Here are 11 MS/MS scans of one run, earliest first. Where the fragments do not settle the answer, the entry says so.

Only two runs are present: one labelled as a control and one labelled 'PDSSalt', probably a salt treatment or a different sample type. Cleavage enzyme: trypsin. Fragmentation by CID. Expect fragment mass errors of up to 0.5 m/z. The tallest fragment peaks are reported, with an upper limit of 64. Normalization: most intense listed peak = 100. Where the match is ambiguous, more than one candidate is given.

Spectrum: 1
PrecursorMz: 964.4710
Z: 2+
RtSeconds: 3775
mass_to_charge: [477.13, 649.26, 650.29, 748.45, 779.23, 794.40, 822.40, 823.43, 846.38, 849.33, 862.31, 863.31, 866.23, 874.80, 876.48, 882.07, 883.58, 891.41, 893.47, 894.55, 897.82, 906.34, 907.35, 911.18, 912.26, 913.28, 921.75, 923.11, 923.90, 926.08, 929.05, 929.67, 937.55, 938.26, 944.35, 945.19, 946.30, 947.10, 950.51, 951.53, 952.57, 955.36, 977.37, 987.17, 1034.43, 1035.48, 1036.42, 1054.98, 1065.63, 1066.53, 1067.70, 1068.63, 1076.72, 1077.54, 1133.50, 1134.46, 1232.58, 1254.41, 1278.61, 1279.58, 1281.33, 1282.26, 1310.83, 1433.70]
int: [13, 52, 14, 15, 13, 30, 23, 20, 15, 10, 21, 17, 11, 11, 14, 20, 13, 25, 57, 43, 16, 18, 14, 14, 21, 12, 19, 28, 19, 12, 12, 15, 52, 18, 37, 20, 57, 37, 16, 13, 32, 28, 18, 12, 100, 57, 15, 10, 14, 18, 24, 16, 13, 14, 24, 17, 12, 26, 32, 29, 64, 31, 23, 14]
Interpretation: NPAVIADLVGDNVGDC[Carbamidomethyl]AAR picked at isotope +1
Certainty: 90%
Lower-ranked matches: nothing close
Elemental formula: C79H131N25O29S
Calculated mass: 1925.9265 Da
Bonds covered: 7 of 18
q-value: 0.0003
Stretches of unproven order: N1-L8, G14-D15, C16-R19
Peaks accounted for:
- y10, 1034.43
- y10 13C, 1035.48
- b9, 893.47
- y6, 649.26
- b13, 1278.61
- b8, 794.40
- b13 13C, 1279.58
- y11, 1133.50
- y8, 862.31
- y9, 977.37
- y11 13C, 1134.46
- b10, 950.51
- y7, 748.45
- b9-NH3, 876.48
- y6 13C, 650.29
- b15-NH3, 1433.70
- b11, 1065.63
- y4, 477.13

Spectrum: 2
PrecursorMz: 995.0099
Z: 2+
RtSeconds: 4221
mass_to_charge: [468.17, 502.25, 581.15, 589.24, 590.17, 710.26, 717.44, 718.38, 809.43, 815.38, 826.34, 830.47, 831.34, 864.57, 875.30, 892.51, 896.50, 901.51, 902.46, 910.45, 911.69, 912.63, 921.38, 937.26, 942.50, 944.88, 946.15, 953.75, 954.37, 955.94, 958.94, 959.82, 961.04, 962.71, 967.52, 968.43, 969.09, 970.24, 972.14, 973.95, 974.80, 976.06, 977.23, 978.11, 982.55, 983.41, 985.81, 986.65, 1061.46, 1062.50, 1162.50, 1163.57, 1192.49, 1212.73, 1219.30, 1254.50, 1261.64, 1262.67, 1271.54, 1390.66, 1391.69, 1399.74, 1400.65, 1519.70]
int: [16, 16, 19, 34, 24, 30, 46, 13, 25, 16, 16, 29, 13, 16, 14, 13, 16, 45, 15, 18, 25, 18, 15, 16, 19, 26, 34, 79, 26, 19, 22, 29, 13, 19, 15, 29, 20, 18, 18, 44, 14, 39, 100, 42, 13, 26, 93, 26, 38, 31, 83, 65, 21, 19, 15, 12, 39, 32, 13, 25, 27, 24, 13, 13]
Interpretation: QLQDLEVTC[Carbamidomethyl]ALQSDLVR picked at isotope +1
Certainty: 99%
Lower-ranked matches: nothing close
Elemental formula: C83H142N24O30S
Calculated mass: 1987.0044 Da
Bonds covered: 9 of 16
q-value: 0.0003
Stretches of unproven order: Q1-L5, D14-R17
Peaks accounted for:
- precursor-H2O^2, 985.81
- y10, 1162.50
- y10 13C, 1163.57
- y6, 717.44
- y8, 901.51
- y11, 1261.64
- y9, 1061.46
- y5, 589.24
- y11 13C, 1262.67
- y9 13C, 1062.50
- b6-NH3, 710.26
- y7, 830.47
- y12 13C, 1391.69
- b7-NH3, 809.43
- y12, 1390.66
- b12, 1399.74
- b5-NH3, 581.15
- b8-NH3, 910.45
- b4-NH3, 468.17
- y4, 502.25
- b7, 826.34
- y8 13C, 902.46
- y6 13C, 718.38
- b12 13C, 1400.65
- y7 13C, 831.34
- b11, 1271.54
- b11-NH3, 1254.50

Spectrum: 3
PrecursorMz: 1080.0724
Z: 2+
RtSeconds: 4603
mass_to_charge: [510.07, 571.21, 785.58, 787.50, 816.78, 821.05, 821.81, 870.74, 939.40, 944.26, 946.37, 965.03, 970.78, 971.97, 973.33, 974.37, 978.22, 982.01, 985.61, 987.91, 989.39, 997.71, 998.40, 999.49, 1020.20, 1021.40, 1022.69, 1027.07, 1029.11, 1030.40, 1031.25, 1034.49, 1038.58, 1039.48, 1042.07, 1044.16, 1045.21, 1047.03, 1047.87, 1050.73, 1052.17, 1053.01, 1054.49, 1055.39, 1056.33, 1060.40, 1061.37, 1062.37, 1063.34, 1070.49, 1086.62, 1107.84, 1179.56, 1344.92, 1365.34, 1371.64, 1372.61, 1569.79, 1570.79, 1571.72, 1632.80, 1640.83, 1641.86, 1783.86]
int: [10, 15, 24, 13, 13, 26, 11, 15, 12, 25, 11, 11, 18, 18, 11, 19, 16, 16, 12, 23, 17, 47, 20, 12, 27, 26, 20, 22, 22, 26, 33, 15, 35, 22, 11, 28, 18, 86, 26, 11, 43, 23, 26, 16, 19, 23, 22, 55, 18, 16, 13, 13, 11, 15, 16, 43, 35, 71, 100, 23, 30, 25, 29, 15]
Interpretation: SALFVAPTPGMPVSQIWTQK picked at isotope +1
Certainty: 85%
Lower-ranked matches: nothing close
Elemental formula: C100H156N24O27S
Calculated mass: 2157.1292 Da
Bonds covered: 7 of 19
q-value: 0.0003
Stretches of unproven order: S1-L3, P7-T8, P9-M11, V13-K20
Peaks accounted for:
- y14, 1569.79
- y12, 1371.64
- y12 13C, 1372.61
- y15 13C, 1641.86
- b11-H2O, 1054.49
- y15^2, 821.05
- y17^2, 944.26
- y15, 1640.83
- y8, 989.39
- precursor-H2O^2, 1070.49
- b11-H2O 13C, 1055.39
- b6-H2O, 571.21
- y16^2, 870.74
- y9, 1086.62
- b8, 787.50

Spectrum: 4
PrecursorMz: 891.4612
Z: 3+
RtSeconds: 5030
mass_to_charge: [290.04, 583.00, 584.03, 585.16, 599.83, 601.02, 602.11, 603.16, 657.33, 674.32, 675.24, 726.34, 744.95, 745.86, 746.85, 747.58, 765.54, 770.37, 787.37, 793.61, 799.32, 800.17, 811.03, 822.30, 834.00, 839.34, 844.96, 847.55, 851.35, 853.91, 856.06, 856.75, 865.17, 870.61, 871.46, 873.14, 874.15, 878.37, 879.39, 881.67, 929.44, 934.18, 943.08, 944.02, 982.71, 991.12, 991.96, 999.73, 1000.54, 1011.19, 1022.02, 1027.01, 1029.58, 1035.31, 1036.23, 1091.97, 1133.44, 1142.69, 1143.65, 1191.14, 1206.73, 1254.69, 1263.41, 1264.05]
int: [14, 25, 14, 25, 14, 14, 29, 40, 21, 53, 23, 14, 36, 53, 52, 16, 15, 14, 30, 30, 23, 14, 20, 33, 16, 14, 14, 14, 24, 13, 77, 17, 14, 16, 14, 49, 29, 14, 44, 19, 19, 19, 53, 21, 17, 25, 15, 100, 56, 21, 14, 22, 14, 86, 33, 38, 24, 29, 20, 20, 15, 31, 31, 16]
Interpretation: HAANYLEPAASEQFLELLANTQLK picked at isotope +1
Certainty: 90%
Lower-ranked matches: nothing close
Elemental formula: C120H187N31O38
Calculated mass: 2670.3653 Da
Bonds covered: 8 of 23
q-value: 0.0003
Stretches of unproven order: H1-E7, P8-L15, E16-L17, T21-Q22
Peaks accounted for:
- b18^2, 999.73
- b19^2, 1035.31
- y6, 674.32
- b17^2, 943.08
- b8-NH3 or y16-H2O^2, 879.39
- y5, 603.16
- b20^2, 1091.97
- b15^2, 822.30
- b23^2, 1263.41
- y7, 787.37
- y10 or b21^2, 1142.69
- b7, 799.32
- y6 13C, 675.24
- y6-NH3, 657.33
- b22^2, 1206.73
- b8-H2O, 878.37
- y7-NH3, 770.37
- y9, 1029.58
- b7 13C, 800.17

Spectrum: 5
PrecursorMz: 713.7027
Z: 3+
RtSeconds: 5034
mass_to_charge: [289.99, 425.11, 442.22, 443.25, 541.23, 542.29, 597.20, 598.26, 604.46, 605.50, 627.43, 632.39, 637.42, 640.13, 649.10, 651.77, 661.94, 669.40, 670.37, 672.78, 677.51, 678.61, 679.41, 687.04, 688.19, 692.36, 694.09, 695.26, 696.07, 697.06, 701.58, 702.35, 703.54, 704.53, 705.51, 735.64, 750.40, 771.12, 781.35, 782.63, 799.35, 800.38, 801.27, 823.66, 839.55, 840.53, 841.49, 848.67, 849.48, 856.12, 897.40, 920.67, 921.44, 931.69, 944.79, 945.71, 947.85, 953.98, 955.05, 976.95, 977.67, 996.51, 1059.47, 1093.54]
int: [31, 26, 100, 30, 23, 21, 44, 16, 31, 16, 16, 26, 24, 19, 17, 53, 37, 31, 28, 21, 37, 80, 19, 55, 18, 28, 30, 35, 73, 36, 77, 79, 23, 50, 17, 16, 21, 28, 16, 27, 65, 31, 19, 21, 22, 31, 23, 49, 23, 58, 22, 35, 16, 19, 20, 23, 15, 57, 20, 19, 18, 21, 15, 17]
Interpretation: VIDNVPADGVVN[Deamidated]YLAGDMFK picked at isotope +1
Certainty: 25%
Lower-ranked matches: VIDNVPADGVVNYLAGDMFK picked at isotope +2 (10%)
Peaks accounted for (best match):
- b4, 442.22
- y15^2, 799.35
- b17-H2O^2 or y16^2, 848.67
- y5, 597.20
- b4 13C, 443.25
- b7-NH3, 692.36
- y3 or b4-NH3, 425.11
- b5, 541.23
- b19^2, 996.51
- y5 13C, 598.26
- y7, 781.35
- y9, 1059.47

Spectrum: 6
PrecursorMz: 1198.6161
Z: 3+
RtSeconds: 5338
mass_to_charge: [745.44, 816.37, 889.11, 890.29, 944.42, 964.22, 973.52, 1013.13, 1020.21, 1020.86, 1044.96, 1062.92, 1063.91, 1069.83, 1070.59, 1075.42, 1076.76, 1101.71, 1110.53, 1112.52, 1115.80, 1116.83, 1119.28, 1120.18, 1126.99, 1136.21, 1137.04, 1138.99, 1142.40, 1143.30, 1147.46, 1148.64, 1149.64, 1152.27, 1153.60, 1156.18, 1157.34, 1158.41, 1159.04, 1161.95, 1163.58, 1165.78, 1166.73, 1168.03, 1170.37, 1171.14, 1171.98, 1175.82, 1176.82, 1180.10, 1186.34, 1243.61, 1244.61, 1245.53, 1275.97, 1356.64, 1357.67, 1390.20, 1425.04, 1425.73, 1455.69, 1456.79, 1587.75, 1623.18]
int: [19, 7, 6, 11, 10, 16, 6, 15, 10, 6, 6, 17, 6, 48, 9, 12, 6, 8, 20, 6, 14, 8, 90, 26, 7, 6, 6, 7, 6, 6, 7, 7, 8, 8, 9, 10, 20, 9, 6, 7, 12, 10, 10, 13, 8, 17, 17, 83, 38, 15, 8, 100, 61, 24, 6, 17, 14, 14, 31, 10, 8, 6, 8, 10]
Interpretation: VIDDSTINEFAGHNDAILIVVIPAMQAPEVASSR picked at isotope +1
Certainty: 65%
Lower-ranked matches: VIDDSTINEFAGHN[Deamidated]DAILIVVIPAMQAPEVASSR (20%); VIDDSTIN[Deamidated]EFAGHNDAILIVVIPAMQAPEVASSR (5%)
Peaks accounted for (best match):
- y12, 1243.61
- b21^2, 1119.28
- b22^2, 1175.82
- y12 13C, 1244.61
- b20^2, 1069.83
- y22-H2O^2, 1157.34
- y7, 745.44
- y13, 1356.64
- y13 13C, 1357.67
- y10, 1075.42
- y27^2, 1425.73
- b19^2, 1020.21
- y9, 944.42
- b31^2, 1623.18
- b30^2, 1587.75
- y14, 1455.69
- y8, 816.37
- y14 13C, 1456.79

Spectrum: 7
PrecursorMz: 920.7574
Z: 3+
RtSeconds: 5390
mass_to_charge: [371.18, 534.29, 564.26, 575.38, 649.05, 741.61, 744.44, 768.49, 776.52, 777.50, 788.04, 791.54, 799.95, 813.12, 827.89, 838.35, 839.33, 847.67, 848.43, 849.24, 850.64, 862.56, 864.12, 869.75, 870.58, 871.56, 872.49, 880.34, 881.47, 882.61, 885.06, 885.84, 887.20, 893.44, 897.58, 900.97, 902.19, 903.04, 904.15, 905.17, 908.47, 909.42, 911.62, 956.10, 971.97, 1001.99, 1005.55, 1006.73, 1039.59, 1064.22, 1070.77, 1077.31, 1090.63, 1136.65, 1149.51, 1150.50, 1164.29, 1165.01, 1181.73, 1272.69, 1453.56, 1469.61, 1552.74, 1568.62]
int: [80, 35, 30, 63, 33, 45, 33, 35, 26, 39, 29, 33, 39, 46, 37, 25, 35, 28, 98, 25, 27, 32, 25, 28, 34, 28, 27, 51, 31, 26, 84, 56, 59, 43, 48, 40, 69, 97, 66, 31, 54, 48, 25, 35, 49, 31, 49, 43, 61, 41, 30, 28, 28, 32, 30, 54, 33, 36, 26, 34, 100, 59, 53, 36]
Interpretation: GFYTYDAFVAAANAFPGFGATGSNDAR picked at isotope +2
Certainty: 90%
Lower-ranked matches: nothing close
Elemental formula: C126H172N32O39
Calculated mass: 2757.2459 Da
Bonds covered: 10 of 26
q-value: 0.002
Stretches of unproven order: G1-Y5, D6-F8, N13-A14, P16-F18, A20-T21, G22-R27
Peaks accounted for:
- y9, 848.43
- y16, 1552.74
- y19^2, 897.58
- y15^2, 741.61
- y22^2, 1064.22
- b18^2, 956.10
- y8, 791.54
- y13^2, 649.05
- b21^2, 1070.77
- y12, 1149.51
- y18^2, 847.67
- y9 13C, 849.24

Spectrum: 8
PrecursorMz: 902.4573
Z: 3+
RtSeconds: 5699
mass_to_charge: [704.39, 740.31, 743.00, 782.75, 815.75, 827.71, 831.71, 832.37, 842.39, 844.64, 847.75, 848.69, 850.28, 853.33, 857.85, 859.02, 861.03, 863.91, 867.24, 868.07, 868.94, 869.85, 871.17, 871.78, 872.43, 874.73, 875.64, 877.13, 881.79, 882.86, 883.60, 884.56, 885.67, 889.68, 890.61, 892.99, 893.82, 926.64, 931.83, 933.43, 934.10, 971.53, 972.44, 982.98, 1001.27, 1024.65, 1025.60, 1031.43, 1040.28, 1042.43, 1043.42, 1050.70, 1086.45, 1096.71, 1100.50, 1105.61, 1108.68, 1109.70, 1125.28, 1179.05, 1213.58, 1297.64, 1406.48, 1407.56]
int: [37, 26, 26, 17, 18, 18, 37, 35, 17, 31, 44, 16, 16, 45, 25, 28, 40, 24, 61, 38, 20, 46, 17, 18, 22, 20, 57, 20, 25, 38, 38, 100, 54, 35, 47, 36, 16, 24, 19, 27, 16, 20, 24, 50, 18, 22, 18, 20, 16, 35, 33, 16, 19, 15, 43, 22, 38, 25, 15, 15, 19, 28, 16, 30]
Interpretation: LFNLPAWEAPSAPALN[Deamidated]SALNMFGGSK picked at isotope +1
Certainty: 90%
Lower-ranked matches: nothing close
Elemental formula: C124H186N30O36S
Calculated mass: 2703.3367 Da
Bonds covered: 10 of 25
Stretches of unproven order: L1-W7, P10-A12, P13-N16, S17-A18, G23-K26
Peaks accounted for:
- y18^2, 867.24
- b19^2, 982.98
- y8, 853.33
- b16^2, 847.75
- y14^2, 704.39
- y17^2, 831.71
- b9, 1042.43
- y14, 1407.56
- b12, 1297.64
- y7, 740.31
- b18^2, 926.64
- b21^2, 1105.61
- b8, 971.53
- y19^2, 931.83
- b7, 842.39
- b20^2, 1040.28
- b22^2, 1179.05
- b21-H2O^2, 1096.71

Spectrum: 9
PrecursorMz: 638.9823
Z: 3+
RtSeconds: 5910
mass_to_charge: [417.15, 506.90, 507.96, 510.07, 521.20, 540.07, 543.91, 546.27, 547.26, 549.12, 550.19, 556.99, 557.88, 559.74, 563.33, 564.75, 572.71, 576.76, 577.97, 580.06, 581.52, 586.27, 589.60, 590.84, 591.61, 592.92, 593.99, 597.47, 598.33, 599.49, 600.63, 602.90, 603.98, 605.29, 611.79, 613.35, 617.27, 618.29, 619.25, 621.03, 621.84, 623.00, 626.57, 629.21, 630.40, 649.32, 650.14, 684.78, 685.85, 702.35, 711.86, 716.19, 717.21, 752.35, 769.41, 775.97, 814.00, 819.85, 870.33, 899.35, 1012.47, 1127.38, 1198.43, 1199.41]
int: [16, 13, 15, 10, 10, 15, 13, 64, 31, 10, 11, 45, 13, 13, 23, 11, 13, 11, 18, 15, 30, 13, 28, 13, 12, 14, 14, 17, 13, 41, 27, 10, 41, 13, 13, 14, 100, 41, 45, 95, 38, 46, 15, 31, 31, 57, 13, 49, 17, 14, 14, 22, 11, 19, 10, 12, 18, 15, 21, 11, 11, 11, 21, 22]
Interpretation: YLNTMEFIDAVAEELR picked at isotope +1
Certainty: 99%
Lower-ranked matches: nothing close
Elemental formula: C85H132N20O28S
Calculated mass: 1912.9241 Da
Bonds covered: 12 of 15
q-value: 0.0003
Stretches of unproven order: Y1-T4
Peaks accounted for:
- y5, 617.27
- y4, 546.27
- b11^2, 649.32
- b12^2, 684.78
- b5, 623.00
- y5 13C, 618.29
- b10^2, 599.49
- y4 13C, 547.26
- y10^2, 581.52
- y6, 716.19
- b10, 1198.43
- b15^2, 870.33
- b6, 752.35
- b14^2, 814.00
- y3, 417.15
- y12^2, 711.86
- b5-H2O, 605.29
- b8^2, 506.90
- b9, 1127.38
- b8, 1012.47
- y6 13C, 717.21
- b7, 899.35
- y7-H2O, 769.41

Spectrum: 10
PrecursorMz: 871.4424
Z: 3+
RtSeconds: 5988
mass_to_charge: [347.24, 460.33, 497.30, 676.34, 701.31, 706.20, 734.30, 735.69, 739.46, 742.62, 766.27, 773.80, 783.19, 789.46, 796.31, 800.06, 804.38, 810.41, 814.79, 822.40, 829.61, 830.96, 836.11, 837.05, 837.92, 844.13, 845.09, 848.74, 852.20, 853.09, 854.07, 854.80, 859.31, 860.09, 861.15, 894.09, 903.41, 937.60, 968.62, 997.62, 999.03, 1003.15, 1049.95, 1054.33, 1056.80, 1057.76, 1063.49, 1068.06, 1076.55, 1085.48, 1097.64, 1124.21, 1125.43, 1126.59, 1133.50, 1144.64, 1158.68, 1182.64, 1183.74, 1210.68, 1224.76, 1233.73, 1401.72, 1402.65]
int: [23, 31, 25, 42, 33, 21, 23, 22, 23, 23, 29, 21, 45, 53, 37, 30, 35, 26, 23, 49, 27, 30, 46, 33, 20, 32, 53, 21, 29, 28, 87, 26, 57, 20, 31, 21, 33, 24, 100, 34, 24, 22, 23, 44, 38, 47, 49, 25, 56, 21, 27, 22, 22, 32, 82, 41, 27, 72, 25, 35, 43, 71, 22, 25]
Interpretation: TLNLAQQDFLGEAFC[Carbamidomethyl]NLSEIVTK picked at isotope +1
Certainty: 99%
Lower-ranked matches: nothing close
Elemental formula: C115H183N29O38S
Calculated mass: 2610.3000 Da
Bonds covered: 12 of 22
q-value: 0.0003
Stretches of unproven order: T1-L4, Q6-L10, E12-A13, S18-E19, T22-K23
Peaks accounted for:
- b17^2, 968.62
- b20^2, 1133.50
- b21^2, 1182.64
- b19^2, 1076.55
- y7, 789.46
- y9, 1063.49
- y6, 676.34
- b10, 1144.64
- y10, 1210.68
- b13^2, 701.31
- y8, 903.41
- b10-H2O, 1126.59
- y4, 460.33
- b15^2, 854.80
- y13^2, 734.30
- y18^2, 1049.95
- y3, 347.24
- b18-H2O^2, 1003.15
- b20-H2O^2, 1124.21
- b13, 1401.72
- y19^2, 1085.48
- y12^2, 706.20

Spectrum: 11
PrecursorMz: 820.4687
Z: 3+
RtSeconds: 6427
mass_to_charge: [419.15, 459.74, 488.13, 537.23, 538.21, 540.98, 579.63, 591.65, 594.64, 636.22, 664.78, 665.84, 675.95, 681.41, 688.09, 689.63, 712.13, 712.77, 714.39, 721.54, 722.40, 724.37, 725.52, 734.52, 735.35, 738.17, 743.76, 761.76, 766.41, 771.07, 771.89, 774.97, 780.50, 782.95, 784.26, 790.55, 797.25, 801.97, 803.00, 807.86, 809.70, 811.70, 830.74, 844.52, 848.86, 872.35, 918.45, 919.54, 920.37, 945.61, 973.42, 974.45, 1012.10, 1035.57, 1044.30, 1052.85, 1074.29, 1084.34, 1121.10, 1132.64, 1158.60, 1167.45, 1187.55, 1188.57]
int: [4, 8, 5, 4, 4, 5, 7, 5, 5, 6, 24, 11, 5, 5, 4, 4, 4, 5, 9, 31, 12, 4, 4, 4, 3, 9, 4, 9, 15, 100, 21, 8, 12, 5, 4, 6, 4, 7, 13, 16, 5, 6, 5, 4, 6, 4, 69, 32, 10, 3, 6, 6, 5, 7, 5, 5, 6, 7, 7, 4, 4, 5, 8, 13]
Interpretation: TSTSEQVQIALLGLVPVIASIYR picked at isotope +1
Certainty: 75%
Lower-ranked matches: nothing close
Peaks accounted for:
- b15^2, 771.07
- y8, 918.45
- y8 13C, 919.54
- b14^2, 721.54
- b13^2, 664.78
- b15-H2O^2, 761.76
- y8^2, 459.74
- y11, 1187.55
- y4, 538.21
- b11, 1158.60